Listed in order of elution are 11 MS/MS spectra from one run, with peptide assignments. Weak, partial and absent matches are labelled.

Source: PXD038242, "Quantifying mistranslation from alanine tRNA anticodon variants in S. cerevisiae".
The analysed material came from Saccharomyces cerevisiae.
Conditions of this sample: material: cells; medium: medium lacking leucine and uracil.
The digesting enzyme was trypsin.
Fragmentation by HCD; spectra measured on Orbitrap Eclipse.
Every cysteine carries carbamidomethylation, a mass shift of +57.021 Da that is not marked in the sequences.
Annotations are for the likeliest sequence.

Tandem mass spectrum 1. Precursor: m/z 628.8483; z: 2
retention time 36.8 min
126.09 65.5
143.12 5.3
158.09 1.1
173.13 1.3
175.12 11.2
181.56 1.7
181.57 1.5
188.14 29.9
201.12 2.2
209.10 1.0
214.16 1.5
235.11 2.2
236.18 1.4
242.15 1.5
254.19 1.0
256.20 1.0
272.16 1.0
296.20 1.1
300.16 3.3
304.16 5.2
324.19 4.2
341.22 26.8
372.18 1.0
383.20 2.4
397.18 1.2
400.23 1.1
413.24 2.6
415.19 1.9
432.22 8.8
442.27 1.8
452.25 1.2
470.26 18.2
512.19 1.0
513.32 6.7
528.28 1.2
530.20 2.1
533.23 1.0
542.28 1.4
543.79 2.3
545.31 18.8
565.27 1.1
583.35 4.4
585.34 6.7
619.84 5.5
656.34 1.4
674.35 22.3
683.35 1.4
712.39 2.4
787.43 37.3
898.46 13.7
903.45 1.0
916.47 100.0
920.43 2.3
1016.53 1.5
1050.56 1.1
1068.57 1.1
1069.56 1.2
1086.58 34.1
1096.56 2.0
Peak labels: immonium K(ac)-NH3 = 126.09, a1 = 143.12, y1-NH3 = 158.09, y1 = 175.12, int. LQ-CO = 214.16, int. LQ = 242.15, int. K(ac)E-CO = 272.16, int. K(ac)E = 300.16, y2 = 304.16, b2-NH3 = 324.19, b2 = 341.22, int. ELE = 372.18, b6 2+ = 413.24, y3-NH3 = 415.19, y3 = 432.22, a3 = 442.27, b3-H2O = 452.25, b3 = 470.26, y4-NH3 = 528.28, int. K(ac)ELE = 542.28, y8 2+ = 543.79, y4 = 545.31, b4 = 583.35, p-H2O 2+ = 619.84, y5-H2O = 656.34, y5 = 674.35, b5 = 712.39, y6 = 787.43, y7-H2O = 898.46, y7 = 916.47, y8-H2O = 1068.57, y8-NH3 = 1069.56, y8 = 1086.58
Likeliest peptide: K(ac)K(ac)ELELQER 90%

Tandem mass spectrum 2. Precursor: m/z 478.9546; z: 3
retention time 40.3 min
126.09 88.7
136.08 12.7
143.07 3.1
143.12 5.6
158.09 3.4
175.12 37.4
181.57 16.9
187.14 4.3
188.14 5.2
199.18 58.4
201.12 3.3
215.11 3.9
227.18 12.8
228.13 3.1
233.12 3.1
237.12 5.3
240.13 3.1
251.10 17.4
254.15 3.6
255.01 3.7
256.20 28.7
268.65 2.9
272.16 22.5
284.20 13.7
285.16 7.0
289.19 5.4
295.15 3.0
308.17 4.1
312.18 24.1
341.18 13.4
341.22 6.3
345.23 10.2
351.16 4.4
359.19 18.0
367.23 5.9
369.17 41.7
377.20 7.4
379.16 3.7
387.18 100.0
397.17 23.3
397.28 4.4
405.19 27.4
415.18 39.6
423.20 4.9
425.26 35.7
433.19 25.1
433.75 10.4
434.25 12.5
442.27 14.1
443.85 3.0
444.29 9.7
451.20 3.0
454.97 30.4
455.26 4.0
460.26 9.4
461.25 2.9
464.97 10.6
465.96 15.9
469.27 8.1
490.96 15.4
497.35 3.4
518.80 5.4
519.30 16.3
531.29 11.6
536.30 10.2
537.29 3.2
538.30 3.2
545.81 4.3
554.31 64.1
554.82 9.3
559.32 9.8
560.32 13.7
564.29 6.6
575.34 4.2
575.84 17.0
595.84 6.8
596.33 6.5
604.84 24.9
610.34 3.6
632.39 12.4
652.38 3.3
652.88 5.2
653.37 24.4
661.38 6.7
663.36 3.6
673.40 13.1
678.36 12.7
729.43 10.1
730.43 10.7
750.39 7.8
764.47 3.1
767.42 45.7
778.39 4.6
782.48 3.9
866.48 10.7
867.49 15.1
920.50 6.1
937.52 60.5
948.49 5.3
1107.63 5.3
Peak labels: immonium K(ac)-NH3 = 126.09, immonium K(ac) = 143.12, y1-NH3 = 158.09, y1 = 175.12, a2 = 199.18, b2 = 227.18, y4-H2O 2+ = 268.65, y2-NH3 = 295.15, y2 = 312.18, y3 = 425.26, int. TK(ac)K(ac) = 442.27, int. K(ac)K(ac)N = 455.26, y7-H2O 2+ = 460.26, y7 2+ = 469.27, y4-H2O = 536.30, y8-NH3 2+ = 545.81, y4 = 554.31, y9-H2O 2+ = 595.84, y9-NH3 2+ = 596.33, y9 2+ = 604.84, y10-H2O 2+ = 652.38, y10-NH3 2+ = 652.88, y5 = 653.37, y10 2+ = 661.38, y6-NH3 = 750.39, b6-H2O = 764.47, y6 = 767.42, b6 = 782.48, y7-NH3 = 920.50, y7 = 937.52, y8 = 1107.63
Likeliest peptide: LLTK(ac)K(ac)NVELHR 90%

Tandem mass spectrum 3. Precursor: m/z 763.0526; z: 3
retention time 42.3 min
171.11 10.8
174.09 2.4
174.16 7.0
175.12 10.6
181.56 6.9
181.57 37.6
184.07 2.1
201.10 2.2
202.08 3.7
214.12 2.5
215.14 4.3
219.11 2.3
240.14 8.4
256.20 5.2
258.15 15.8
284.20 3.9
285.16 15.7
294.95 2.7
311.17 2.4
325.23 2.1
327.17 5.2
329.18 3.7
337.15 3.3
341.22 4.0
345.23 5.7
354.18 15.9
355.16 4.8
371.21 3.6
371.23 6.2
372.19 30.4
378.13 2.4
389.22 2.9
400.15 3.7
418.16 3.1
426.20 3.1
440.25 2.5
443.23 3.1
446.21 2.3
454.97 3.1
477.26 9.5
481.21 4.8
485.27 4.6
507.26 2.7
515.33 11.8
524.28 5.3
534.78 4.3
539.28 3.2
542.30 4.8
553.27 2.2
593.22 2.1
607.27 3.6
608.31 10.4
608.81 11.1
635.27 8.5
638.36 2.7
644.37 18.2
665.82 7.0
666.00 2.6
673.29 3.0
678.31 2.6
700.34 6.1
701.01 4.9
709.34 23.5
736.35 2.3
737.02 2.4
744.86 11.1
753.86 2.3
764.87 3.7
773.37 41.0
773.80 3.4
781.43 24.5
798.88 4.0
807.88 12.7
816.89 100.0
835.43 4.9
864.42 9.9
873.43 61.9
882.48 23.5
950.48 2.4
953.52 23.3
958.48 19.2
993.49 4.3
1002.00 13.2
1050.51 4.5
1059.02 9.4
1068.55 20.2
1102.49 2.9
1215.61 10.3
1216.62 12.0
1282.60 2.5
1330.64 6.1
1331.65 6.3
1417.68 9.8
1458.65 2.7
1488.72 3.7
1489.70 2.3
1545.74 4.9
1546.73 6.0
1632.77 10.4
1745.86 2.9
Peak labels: y1 = 175.12, a2 = 201.10, b5 2+ = 285.16, y10 2+ = 665.82, y11-H2O 2+ = 700.34, y11 2+ = 709.34, y12-NH3 2+ = 736.35, y12 2+ = 744.86, y16 2+ = 993.49, y10 = 1330.64, y10 iso1 = 1331.65, y11 = 1417.68, y12 = 1488.72
Likeliest peptide: NNARLDIASESLMHCLERR with an M+2 precursor 40%

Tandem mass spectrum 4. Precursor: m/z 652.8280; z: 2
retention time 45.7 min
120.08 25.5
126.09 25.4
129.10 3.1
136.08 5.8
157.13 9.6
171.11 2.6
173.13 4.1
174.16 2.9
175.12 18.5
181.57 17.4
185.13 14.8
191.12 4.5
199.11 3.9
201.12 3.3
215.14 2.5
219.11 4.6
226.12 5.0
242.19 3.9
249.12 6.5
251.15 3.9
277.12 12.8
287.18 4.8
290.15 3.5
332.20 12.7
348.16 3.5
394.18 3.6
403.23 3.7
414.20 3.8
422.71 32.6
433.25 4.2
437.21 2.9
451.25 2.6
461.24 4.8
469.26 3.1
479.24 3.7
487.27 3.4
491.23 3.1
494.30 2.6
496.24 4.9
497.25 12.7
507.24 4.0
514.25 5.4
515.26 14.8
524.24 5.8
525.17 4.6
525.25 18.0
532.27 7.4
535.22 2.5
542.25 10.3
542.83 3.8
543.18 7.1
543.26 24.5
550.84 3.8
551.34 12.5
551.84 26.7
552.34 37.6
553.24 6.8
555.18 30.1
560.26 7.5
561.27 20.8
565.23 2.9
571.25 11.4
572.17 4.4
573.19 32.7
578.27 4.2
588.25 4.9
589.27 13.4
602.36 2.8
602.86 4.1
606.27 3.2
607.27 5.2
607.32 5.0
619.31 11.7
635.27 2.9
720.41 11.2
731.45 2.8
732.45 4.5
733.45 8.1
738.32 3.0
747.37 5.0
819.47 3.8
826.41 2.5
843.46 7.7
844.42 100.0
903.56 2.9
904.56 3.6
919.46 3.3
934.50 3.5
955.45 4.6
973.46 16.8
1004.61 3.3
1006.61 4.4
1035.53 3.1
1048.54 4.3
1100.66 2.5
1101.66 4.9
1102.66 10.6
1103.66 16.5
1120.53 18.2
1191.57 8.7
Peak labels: immonium F = 120.08, a2 = 157.13, y1 = 175.12, b2 = 185.13, y2 = 290.15, b3 = 332.20, int. AFE = 348.16, y3 = 403.23, y7-NH3 2+ = 414.20, y7 2+ = 422.71, a4 = 433.25, b4 = 461.24, y4 = 532.27, y5 = 619.31, y6 = 747.37, y7-H2O = 826.41, y7 = 844.42, y8-H2O = 955.45, y8 = 973.46, y9 = 1120.53, y10 = 1191.57
Likeliest peptide: LAFEPQSEIDR 99%

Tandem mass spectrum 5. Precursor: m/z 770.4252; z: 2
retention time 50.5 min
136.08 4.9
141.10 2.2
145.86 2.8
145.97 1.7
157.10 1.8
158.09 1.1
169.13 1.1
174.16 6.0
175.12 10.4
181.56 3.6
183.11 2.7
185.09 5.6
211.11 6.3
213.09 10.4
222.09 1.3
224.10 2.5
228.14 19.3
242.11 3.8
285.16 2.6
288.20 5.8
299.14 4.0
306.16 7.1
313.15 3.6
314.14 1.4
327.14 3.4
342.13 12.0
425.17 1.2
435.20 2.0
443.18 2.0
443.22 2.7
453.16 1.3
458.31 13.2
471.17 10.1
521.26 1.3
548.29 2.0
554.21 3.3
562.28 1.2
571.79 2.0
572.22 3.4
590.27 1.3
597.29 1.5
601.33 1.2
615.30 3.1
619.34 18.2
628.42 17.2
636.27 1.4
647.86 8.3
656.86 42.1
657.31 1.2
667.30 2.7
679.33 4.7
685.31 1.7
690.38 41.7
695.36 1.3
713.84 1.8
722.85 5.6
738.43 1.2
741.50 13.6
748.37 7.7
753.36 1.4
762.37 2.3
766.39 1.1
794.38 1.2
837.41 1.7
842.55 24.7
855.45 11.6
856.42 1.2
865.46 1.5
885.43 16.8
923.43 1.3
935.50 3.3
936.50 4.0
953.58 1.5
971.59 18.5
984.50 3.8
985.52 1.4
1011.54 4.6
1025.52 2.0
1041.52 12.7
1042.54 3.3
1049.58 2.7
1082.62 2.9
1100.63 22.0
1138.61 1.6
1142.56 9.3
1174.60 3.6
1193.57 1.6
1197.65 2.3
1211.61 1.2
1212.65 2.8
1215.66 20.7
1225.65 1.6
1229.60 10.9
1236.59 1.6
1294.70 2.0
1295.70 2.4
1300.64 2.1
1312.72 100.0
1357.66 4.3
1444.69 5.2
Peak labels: y1-NH3 = 158.09, y1 = 175.12, int. PD-CO = 185.09, b2-NH3 = 211.11, int. PD = 213.09, b2 = 228.14, y2 = 288.20, int. PDE = 342.13, y3 = 458.31, int. PDEE = 471.17, int. PDEET = 572.22, y4 = 628.42, y10-H2O 2+ = 647.86, y10 2+ = 656.86, int. PDEETL = 685.31, y5 = 741.50, y6 = 842.55, y7-H2O = 953.58, y7 = 971.59, y8-H2O = 1082.62, y8 = 1100.63, y9-H2O = 1197.65, y9 = 1215.66, y10-H2O = 1294.70, y10-NH3 = 1295.70, y10 = 1312.72
Likeliest peptide: GK(ac)PDEETLK(ac)K(ac)LR 90%

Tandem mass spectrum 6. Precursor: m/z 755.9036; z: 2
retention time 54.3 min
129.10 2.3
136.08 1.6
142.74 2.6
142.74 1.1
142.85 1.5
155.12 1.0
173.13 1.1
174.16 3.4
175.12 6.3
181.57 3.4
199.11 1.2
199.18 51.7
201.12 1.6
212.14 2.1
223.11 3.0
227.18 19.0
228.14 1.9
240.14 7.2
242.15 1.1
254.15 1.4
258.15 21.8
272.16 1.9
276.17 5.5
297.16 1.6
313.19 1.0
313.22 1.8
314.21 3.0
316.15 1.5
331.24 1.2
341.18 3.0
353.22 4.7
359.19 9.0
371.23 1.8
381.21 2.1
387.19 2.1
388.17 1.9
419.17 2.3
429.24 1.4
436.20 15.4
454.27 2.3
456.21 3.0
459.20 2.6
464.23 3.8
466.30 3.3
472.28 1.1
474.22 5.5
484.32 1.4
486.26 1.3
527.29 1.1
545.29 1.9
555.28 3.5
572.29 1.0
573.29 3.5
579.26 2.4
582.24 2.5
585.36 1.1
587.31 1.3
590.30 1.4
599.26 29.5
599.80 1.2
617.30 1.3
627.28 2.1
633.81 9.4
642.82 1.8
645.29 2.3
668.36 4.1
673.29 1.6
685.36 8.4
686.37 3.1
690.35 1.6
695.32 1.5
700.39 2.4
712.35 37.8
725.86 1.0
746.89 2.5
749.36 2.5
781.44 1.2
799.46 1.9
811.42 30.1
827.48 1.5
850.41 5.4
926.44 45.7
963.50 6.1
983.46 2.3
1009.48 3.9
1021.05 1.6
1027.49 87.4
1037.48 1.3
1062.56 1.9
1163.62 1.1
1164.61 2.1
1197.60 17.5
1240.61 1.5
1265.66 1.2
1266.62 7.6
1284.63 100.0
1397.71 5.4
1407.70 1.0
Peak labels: immonium Y = 136.08, int. IS-CO = 173.13, y1 = 175.12, a2 = 199.18, int. IS = 201.12, b2 = 227.18, int. SK(ac)-H2O = 240.14, int. K(ac)T-H2O = 254.15, int. SK(ac) = 258.15, int. K(ac)T = 272.16, y2 = 276.17, b3 = 314.21, int. TDV = 316.15, int. SK(ac)T-H2O = 341.18, int. ISK(ac)-H2O = 353.22, int. SK(ac)T = 359.19, int. ISK(ac) = 371.23, int. K(ac)TD = 387.19, y3-NH3 = 419.17, int. TDVL = 429.24, y3 = 436.20, b4-H2O = 466.30, int. ISK(ac)T = 472.28, int. SK(ac)TD = 474.22, b4 = 484.32, int. K(ac)TDV = 486.26, y4-NH3 = 582.24, b5 = 585.36, y9-H2O 2+ = 590.30, y4 = 599.26, y10-H2O 2+ = 633.81, y10 2+ = 642.82, y11-H2O 2+ = 690.35, y5-NH3 = 695.32, b6 = 700.39, y5 = 712.35, b7-H2O = 781.44, b7 = 799.46, y6 = 811.42, y7 = 926.44, y8-H2O = 1009.48, y8 = 1027.49, y9 = 1197.60, y10-H2O = 1266.62, y10 = 1284.63, y11 = 1397.71
Likeliest peptide: IISK(ac)TDVLYCTR 99%

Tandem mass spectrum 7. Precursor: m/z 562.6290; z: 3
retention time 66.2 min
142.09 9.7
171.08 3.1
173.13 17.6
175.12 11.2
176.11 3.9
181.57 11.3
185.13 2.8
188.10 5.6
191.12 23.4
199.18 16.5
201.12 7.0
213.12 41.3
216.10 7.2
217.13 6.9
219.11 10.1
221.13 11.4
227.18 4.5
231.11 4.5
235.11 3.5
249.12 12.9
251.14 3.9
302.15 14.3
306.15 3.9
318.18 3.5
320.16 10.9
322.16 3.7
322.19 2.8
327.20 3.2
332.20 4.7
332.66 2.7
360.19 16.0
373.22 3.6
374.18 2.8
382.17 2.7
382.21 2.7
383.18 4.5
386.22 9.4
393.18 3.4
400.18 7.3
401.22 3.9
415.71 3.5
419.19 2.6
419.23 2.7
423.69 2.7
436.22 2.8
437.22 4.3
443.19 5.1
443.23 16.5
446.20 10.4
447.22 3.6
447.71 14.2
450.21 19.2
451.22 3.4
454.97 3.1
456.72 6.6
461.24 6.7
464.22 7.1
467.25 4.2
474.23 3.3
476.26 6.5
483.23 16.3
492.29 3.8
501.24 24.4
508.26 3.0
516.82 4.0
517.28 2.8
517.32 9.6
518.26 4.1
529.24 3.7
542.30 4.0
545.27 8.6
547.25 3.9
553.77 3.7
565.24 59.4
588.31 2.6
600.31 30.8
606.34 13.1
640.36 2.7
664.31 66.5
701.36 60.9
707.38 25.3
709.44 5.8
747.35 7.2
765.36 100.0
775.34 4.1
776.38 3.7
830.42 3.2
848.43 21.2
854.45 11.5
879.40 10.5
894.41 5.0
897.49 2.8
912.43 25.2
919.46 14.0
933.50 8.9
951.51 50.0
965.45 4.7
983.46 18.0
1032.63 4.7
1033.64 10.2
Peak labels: y1 = 175.12, a2 = 188.10, b2 = 216.10, y2 = 322.19, b4-H2O = 400.18, y7-H2O 2+ = 467.25, y7 2+ = 476.26, y3 = 492.29, b5-H2O = 547.25, y4 = 606.34, y5 = 707.38, y6 = 854.45, y7-H2O = 933.50, y7 = 951.51
Likeliest peptide: NTTTFK(ac)PFTNK(ac)FR 40%

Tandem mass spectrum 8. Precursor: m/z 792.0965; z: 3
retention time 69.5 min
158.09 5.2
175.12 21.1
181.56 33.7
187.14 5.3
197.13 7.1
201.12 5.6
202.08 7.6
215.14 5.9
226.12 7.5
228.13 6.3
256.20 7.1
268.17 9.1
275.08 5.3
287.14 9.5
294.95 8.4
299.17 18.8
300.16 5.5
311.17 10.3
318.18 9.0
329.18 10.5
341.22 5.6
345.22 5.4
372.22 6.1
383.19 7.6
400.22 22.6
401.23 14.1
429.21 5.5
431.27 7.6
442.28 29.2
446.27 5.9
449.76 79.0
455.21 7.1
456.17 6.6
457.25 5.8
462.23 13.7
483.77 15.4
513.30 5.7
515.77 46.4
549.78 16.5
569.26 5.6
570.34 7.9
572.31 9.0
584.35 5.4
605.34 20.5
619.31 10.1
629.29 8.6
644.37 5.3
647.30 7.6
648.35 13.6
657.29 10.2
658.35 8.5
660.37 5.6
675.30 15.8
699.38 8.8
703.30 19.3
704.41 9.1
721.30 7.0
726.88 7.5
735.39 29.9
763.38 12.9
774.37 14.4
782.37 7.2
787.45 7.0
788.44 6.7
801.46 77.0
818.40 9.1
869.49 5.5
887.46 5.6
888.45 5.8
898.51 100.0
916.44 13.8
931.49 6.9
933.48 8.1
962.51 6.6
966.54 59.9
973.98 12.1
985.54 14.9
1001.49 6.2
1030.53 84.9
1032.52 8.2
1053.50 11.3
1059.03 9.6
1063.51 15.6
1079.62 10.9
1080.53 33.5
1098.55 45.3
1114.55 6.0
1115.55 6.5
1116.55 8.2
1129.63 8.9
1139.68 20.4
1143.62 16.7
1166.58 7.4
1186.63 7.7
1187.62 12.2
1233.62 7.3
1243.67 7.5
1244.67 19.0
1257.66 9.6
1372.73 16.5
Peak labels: y1-NH3 = 158.09, y1 = 175.12, a2 = 187.14, b2-H2O = 197.13, b2 = 215.14, int. TNA = 287.14, int. NAL = 299.17, b3-H2O = 311.17, b3 = 329.18, y2 = 345.22, a4 = 372.22, b4-NH3 = 383.19, b4 = 400.22, y6 2+ = 401.23, int. LFK(ac) = 431.27, y3 = 442.28, y7 2+ = 449.76, int. PPVY = 457.25, b5 = 513.30, y4 = 605.34, b6 = 660.37, y5 = 704.41, y6 = 801.46, y7 = 898.51, y16 2+ = 931.49, y8 = 985.54, y10 = 1186.63, y11 = 1257.66
Likeliest peptide: ITNALFK(ac)SSLASNSPPVYPK(ac)R 85%

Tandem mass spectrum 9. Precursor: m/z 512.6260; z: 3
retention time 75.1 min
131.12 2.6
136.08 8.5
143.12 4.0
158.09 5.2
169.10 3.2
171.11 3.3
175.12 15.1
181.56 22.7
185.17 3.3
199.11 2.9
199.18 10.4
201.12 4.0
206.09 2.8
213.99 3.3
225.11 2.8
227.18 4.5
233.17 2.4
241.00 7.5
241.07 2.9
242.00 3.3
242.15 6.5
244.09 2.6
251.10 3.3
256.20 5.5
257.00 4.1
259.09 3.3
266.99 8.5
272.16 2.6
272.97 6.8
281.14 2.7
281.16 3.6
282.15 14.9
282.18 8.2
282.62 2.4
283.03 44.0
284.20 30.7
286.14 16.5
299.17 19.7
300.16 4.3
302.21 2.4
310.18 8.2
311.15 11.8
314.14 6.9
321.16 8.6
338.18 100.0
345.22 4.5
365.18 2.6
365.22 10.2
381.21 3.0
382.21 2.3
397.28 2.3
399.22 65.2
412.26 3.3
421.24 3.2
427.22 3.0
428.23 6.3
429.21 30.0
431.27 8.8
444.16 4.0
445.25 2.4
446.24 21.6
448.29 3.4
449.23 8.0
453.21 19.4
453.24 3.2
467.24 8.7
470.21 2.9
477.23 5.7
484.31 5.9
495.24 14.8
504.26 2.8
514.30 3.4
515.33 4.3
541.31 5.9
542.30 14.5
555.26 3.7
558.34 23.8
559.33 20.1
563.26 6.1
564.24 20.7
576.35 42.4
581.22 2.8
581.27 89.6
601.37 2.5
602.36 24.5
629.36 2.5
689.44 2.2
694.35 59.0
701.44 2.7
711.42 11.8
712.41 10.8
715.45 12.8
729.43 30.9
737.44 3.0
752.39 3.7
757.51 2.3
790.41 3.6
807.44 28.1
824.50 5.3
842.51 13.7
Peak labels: immonium Y = 136.08, immonium K(ac) = 143.12, y1-NH3 = 158.09, y1 = 175.12, int. LI-CO = 199.18, int. LI = 227.18, int. IQ = 242.15, int. QD = 244.09, int. LK(ac)-CO = 256.20, b2-H2O = 281.16, b2-NH3 = 282.15, y4-NH3 2+ = 282.62, int. LK(ac) = 284.20, b2 = 299.17, y2-NH3 = 321.16, y2 = 338.18, b5 2+ = 365.22, int. LK(ac)L = 397.28, b3-H2O = 428.23, b3-NH3 = 429.21, int. K(ac)FL = 431.27, b3 = 446.24, y3 = 453.21, b4-H2O = 541.31, b4-NH3 = 542.30, b4 = 559.33, y4-H2O = 563.26, y4-NH3 = 564.24, y4 = 581.27, int. K(ac)FLK(ac) = 601.37, y5 = 694.35, a5 = 701.44, b5-H2O = 711.42, b5 = 729.43, y6-NH3 = 790.41, y6 = 807.44, b6-H2O = 824.50, b6 = 842.51
Likeliest peptide: QK(ac)FLK(ac)LIQDYR 75%; (ac)-QKFLK(ac)LIQDYR 10%

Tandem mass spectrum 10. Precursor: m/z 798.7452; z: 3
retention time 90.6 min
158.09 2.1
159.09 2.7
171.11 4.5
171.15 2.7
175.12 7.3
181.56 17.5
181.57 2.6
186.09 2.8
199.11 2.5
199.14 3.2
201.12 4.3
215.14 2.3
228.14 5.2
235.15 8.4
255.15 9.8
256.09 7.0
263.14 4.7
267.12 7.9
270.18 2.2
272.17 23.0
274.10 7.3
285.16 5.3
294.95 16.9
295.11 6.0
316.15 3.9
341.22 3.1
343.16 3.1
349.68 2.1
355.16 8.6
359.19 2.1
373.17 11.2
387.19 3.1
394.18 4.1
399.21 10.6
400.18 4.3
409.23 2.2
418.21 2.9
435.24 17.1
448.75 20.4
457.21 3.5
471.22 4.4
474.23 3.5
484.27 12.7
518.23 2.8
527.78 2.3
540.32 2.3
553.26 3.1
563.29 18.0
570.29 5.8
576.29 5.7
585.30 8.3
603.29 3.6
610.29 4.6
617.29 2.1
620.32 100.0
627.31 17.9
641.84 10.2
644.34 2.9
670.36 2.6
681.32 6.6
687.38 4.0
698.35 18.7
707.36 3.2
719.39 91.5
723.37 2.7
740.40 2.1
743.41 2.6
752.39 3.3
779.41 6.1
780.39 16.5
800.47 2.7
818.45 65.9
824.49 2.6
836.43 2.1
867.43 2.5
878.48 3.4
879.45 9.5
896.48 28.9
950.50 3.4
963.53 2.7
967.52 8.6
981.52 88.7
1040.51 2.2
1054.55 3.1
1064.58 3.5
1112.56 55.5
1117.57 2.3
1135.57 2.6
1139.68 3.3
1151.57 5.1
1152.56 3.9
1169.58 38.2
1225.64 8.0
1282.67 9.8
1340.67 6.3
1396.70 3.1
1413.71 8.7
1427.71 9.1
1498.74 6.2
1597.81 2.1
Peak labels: y1-NH3 = 158.09, int. AV = 171.11, int. VV-CO = 171.15, y1 = 175.12, int. GQ = 186.09, int. VV = 199.14, b2 = 228.14, int. YV-CO = 235.15, y2-NH3 = 255.15, int. ASD-H2O = 256.09, int. YV = 263.14, int. MY-CO = 267.12, int. AVV = 270.18, y2 = 272.17, int. ASD = 274.10, int. NK(ac) = 285.16, int. MY = 295.11, int. SDI = 316.15, int. K(ac)AV = 341.22, b3 = 343.16, b6 2+ = 349.68, int. VASD = 373.17, int. ASDI = 387.19, int. MYV = 394.18, b7 2+ = 399.21, int. K(ac)DN = 400.18, y3-NH3 = 418.21, y3 = 435.24, b8 2+ = 448.75, b4 = 457.21, int. DNK(ac)A = 471.22, b9 2+ = 484.27, b10 2+ = 527.78, y4 = 563.29, int. K(ac)DNK(ac) = 570.29, b11-H2O 2+ = 576.29, b11 2+ = 585.30, y5-NH3 = 603.29, b5-NH3 = 610.29, y5 = 620.32, b5 = 627.31, b12 2+ = 641.84, a6 = 670.36, b6-NH3 = 681.32, b6 = 698.35, b13 2+ = 707.36, y6 = 719.39, b7-H2O = 779.41, b7-NH3 = 780.39, y7 = 818.45, b8-H2O = 878.48, b8-NH3 = 879.45, b8 = 896.48, b9-NH3 = 950.50, b9 = 967.52, y8 = 981.52, b10 = 1054.55, y9 = 1112.56, b11-H2O = 1151.57, b11-NH3 = 1152.56, b11 = 1169.58, y10 = 1225.64, b12 = 1282.67, y11 = 1340.67, b13 = 1413.71, y12 = 1427.71, y13 = 1498.74, y14 = 1597.81
Likeliest peptide: GK(ac)DNK(ac)AVVASDIMYVVGQYPR 20%; (ac)-GKDNK(ac)AVVASDIMYVVGQYPR 10%

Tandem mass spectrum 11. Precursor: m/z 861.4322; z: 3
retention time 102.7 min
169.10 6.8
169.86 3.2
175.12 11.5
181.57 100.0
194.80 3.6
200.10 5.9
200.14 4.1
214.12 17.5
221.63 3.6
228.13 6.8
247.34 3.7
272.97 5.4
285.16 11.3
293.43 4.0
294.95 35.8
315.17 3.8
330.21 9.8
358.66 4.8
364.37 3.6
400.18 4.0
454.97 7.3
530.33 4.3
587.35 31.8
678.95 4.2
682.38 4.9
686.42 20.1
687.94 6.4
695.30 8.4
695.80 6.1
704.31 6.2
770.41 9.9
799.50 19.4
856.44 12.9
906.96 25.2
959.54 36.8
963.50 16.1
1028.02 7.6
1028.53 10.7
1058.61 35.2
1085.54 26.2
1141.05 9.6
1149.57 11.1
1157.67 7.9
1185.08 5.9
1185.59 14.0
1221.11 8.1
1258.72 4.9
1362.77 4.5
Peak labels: y1 = 175.12, int. AQ = 200.10, b3 = 214.12, b4 = 285.16, y4 = 530.33, y5 = 587.35, y6 = 686.42, y7 = 799.50, y16 2+ = 856.44, y17 2+ = 906.96, y8 = 959.54, y18 2+ = 963.50, y19 2+ = 1028.02, y19 2+ iso1 = 1028.53, y9 = 1058.61, y20 2+ = 1085.54, y21-NH3 2+ = 1141.05, y21 2+ = 1149.57, y10 = 1157.67, y22 2+ = 1185.08, y22 2+ iso1 = 1185.59, y11 = 1258.72
Likeliest peptide: AAAAQDEITGDGTTTVVCLVGELLR with a sodium ion in place of a proton (+21.982 Da) (unlocalised) 90%